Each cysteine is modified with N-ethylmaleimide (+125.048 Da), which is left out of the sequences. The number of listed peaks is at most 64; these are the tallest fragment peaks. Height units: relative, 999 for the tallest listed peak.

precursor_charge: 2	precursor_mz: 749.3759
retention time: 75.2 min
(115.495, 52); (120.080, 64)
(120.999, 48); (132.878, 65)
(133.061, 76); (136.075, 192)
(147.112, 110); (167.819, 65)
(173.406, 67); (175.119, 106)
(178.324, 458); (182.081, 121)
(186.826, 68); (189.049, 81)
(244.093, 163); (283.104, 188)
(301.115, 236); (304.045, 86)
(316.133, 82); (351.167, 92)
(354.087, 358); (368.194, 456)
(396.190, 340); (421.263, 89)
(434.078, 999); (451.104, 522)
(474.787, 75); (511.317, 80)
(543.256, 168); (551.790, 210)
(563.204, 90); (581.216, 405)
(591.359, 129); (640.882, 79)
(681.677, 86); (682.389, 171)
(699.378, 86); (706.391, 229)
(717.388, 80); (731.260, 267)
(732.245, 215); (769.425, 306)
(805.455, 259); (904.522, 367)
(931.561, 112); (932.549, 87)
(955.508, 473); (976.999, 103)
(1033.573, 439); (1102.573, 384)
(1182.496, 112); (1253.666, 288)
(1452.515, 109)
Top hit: [Gln->pyro-Glu]-QGNIFWSGLHEVK
Posterior probability: 0.90
Competing matches: none close
Precursor mass error: -2.6 ppm
Explained intensity: 27%
Bond coverage: 6 of 12
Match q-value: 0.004
Organism: Rhodotorula toruloides
Measured neutral mass: 1496.737 Da
Residues whose order the peaks leave open: Q1-N3, G8-V12
Annotated peaks: 955.51 (y8+), 368.19 (a4+), 1102.57 (y9+), 396.19 (b4+), 769.43 (y7+), 551.79 (y9++), 283.10 (b3+), 682.39 (y6+), 543.26 (b5+), 147.11 (y1+), 120.08 (imm. F)

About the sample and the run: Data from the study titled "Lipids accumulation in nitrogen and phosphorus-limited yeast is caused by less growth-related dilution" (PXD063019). The study covers Yarrowia lipolytica and Rhodotorula toruloides. Recorded for this sample: strain: IFO0880; material: cells; method: label-free data-dependent acquisition, Orbitrap Fusion Lumos. Protein digestion was performed with trypsin. The data were collected using HCD fragmentation.